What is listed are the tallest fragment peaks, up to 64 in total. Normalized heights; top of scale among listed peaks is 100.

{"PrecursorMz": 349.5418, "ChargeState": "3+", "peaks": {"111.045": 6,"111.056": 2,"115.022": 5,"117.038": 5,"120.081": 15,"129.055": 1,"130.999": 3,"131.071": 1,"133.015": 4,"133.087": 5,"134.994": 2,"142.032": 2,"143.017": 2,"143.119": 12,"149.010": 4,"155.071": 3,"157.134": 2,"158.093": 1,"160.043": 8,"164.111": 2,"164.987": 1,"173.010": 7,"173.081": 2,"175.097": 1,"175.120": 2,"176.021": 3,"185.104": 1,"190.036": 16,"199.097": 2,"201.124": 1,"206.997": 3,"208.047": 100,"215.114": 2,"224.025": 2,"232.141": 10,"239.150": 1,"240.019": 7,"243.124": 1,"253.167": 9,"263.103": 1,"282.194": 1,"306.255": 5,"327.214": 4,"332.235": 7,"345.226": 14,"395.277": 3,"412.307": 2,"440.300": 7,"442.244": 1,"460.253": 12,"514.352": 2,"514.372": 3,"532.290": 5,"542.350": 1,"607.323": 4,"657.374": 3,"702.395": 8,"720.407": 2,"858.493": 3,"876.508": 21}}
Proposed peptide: [Carbamidomethyl]-IRIFDLGR [favoured, 80%]
Marked peaks: 120.081: F immonium, 143.119: a1, 158.093: y1-NH3, 164.111: b2++, 175.120: y1, 215.114: y2-NH3, 232.141: y2, 327.214: b2, 345.226: y3, 412.307: a3, 440.300: b3, 442.244: y4-H2O, 460.253: y4, 532.290: RIFD internal, 607.323: y5, 702.395: b5, 720.407: y6, 858.493: y7-H2O, 876.508: y7

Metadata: Material from Homo sapiens was analysed. The digesting enzyme was trypsin. MS instrument: Orbitrap Exploris 480. Fragments with a clear isotope pattern were recalculated as singly charged ions.